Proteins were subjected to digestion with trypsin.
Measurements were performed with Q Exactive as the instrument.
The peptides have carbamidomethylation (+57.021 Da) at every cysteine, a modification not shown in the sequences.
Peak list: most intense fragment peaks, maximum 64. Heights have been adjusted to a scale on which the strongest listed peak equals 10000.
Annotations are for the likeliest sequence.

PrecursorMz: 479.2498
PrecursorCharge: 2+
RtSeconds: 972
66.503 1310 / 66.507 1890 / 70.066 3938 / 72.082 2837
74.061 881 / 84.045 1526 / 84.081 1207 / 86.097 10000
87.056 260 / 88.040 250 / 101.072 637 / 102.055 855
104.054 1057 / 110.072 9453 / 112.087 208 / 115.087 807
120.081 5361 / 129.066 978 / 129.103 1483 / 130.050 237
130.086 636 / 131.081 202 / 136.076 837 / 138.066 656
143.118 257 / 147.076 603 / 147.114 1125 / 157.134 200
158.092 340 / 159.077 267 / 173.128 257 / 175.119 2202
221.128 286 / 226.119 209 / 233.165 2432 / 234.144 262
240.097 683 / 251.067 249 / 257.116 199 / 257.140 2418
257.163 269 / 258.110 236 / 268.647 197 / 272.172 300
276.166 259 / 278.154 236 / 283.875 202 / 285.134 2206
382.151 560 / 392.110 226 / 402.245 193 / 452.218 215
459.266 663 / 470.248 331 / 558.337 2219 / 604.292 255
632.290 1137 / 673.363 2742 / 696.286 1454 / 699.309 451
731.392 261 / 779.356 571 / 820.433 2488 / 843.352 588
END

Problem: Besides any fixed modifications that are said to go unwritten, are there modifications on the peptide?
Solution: No modifications to list.

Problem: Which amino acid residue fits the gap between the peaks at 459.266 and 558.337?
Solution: The residue mass of valine (V) is 99.068, which matches the gap of 99.071.

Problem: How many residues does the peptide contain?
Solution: The peptide has 9 residues.

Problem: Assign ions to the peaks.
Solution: y1 at 175.119, y4 at 402.245, y5 at 459.266, y6 at 558.337, y7 at 673.363, y8 at 820.433, b2 at 285.134, y1-NH3 at 158.092, b3-H2O at 382.151, a2 at 257.140, parent-H2O^2 at 470.248, V immonium at 72.082, D immonium at 88.040, H immonium at 110.072, R-NH3 immonium at 112.087, F immonium at 120.081

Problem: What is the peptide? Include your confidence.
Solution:
* HFDVGGVAR (prob. 99%)

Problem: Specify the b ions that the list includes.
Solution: b2.

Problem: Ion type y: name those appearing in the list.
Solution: y1, y4, y5, y6, y7 and y8.